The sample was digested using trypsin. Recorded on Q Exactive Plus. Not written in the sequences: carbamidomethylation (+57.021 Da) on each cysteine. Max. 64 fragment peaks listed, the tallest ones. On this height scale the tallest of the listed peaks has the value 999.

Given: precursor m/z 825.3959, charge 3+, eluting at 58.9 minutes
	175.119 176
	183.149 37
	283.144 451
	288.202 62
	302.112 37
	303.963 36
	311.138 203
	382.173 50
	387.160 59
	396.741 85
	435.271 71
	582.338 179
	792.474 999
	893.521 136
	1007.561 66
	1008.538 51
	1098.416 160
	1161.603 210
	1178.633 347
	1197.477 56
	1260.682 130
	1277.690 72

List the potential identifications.
FYAEDGNWDVVGNNTPIFFIR
Est. probability: 99%

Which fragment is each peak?
y1 175.119
y2 288.202
y3 435.271
y4 582.338
y6 792.474
y6++ 396.741
y7 893.521
y8 1007.561
y10 1178.633
y11 1277.690
b2 311.138
b3 382.173
b9 1098.416
b10 1197.477
y10-NH3 1161.603
y11-NH3 1260.682
a2 283.144
int(WD) 302.112
int(GNNT) 387.160

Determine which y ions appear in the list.
y1, y2, y3, y4, y6, y7, y8, y10 and y11.

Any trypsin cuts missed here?
The peptide contains none.

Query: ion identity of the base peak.
Peak m/z 792.474 -> y6: the last 6 residues (PIFFIR), charge 1+.